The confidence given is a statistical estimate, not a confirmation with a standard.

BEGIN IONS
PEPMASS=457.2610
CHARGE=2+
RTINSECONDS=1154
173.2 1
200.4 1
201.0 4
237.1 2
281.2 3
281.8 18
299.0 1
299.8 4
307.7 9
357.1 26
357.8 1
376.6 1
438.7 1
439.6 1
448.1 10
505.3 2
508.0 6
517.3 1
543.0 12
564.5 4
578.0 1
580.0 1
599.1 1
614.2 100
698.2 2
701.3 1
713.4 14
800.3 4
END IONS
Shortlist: {"LSVPENVR": "confident, 99%"}
Calculated monoisotopic mass: 912.5029 Da
Intensity explained: 73%
Cleavages seen: 3 of 7
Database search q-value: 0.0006
Organism: Trichococcus patagoniensis
Order taken from the database: P4-R8
Peak identities: y5+ (614.2) | y6++ (357.1) | y6+ (713.4) | precursor-H2O++ (448.1) | y5++ (307.7) | b5-H2O+ (508.0) | b2+ (201.0) | y7+ (800.3)

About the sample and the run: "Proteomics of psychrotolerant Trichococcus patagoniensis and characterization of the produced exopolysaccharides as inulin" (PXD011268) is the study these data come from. Sample organism: Trichococcus patagoniensis. For digestion, trypsin was used. Data were collected with CID fragmentation on LTQ Orbitrap. The fragment scans are low resolution (about ±0.5 m/z).